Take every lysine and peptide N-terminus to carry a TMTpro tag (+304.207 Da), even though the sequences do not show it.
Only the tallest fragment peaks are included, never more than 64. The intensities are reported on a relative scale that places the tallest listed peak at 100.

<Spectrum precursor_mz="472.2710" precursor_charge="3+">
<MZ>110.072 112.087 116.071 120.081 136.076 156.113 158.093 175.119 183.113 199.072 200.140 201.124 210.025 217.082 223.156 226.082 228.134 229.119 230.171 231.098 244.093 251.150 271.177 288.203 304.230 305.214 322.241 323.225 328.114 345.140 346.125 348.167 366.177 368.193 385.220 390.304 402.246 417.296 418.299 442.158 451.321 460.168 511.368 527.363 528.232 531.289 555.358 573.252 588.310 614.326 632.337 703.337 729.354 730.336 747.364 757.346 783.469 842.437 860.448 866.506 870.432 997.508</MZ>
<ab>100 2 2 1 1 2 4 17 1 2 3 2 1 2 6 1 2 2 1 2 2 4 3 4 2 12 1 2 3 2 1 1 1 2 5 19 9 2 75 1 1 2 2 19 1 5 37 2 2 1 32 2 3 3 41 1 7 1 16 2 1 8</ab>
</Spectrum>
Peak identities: H immonium (110.072), R-NH3 immonium (112.087), y1-NH3 (158.093), y1 (175.119), internal DT-H2O (199.072), internal NL-CO (200.140), internal ID-CO (201.124), internal DT (217.082), internal HI-CO (223.156), internal EN-H2O (226.082), internal NL (228.134), internal ID (229.119), internal TE (231.098), internal EN (244.093), internal HI (251.150), y2-NH3 (271.177), y2 (288.203), cleaved tag (305.214), internal DTE-H2O (328.114), internal TEN (345.140), internal DTE (346.125), internal HID (366.177), y3-NH3 (385.220), a1 (390.304), y3 (402.246), b1 (418.299), internal DTEN (460.168), a2 (527.363), y4 (531.289), b2 (555.358), y5-H2O (614.326), y5 (632.337), y6-H2O (729.354), y6-NH3 (730.336), y6 (747.364), b4 (783.469), y7-H2O (842.437), y7 (860.448), b5-H2O (866.506), y8 (997.508)
Top candidate: LHIDTENLR [0.99]
Modified residues: only the fixed ones | Chemical formula: C55[13C]7H104N16[15N]2O19 | Calculated mass: 1413.7901 Da | Backbone bonds with an ion: 8 of 8 | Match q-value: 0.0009 | Neutral mass: 1413.791 Da | Residues the ladder does not order: none

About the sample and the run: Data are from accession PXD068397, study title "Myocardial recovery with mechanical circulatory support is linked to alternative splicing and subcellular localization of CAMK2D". The sample is from Homo sapiens. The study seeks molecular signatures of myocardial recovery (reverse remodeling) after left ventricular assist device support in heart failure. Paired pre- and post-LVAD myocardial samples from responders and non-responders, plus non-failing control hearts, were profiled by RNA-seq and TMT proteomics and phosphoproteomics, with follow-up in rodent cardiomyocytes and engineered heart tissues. The proteins had been digested by trypsin. Acquired on Q Exactive HF-X. Processing: isotope clusters collapsed and converted to charge 1; other peaks left as measured.